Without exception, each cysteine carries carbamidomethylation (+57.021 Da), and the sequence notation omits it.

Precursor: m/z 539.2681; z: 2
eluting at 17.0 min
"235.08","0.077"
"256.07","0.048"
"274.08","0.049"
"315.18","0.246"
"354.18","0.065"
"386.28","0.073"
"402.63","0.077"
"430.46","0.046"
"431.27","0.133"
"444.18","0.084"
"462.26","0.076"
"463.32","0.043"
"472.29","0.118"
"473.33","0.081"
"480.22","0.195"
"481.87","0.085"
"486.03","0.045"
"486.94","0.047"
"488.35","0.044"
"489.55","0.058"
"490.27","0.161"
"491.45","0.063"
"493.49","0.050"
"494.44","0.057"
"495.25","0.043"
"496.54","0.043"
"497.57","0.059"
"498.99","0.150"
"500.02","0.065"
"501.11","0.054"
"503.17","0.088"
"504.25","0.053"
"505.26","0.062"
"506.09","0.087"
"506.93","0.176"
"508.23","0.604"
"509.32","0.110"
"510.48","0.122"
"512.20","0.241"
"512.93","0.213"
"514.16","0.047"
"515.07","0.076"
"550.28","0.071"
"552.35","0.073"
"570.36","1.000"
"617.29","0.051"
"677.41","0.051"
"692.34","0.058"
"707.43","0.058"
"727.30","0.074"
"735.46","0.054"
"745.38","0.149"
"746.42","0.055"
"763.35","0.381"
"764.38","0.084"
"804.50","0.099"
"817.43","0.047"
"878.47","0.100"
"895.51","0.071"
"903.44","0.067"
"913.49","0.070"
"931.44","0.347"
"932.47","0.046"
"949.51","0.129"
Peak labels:
- 256.07: b3-H2O+
- 274.08: b3+
- 315.18: y3+
- 386.28: y4+
- 431.27: y9++
- 473.33: y5+
- 480.22: a5+
- 481.87: y10++
- 490.27: b5-H2O+
- 491.45: b5-H2O+ M+1
- 508.23: b5+
- 509.32: b5+ M+1
- 552.35: y6-H2O+
- 570.36: y6+
- 692.34: b7+
- 707.43: y7+
- 745.38: b8-H2O+
- 746.42: b8-H2O+ M+1
- 763.35: b8+
- 764.38: b8+ M+1
- 804.50: y8+
- 903.44: a10+
- 913.49: b10-H2O+
- 931.44: b10+
- 932.47: b10+ M+1
Best hit: [Formyl]-STGPHPSAPAK (prob. 0.75); or S[Formyl]TGPHPSAPAK (prob. 0.10)
Precursor neutral mass: 1076.522 Da

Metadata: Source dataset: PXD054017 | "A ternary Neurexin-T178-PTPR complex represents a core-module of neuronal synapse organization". Organisms in this study: Mus musculus and Rattus norvegicus. Recorded for this sample: material: brain membrane fraction; genotype: NRX3 knockout; treatment: affinity purification with anti-NRX3; method: Orbitrap Elite, CID top10. Proteins were proteolysed with trypsin. The technique used to fragment the peptides was CID. Fragments were measured at unit resolution, so match them within 0.5 m/z.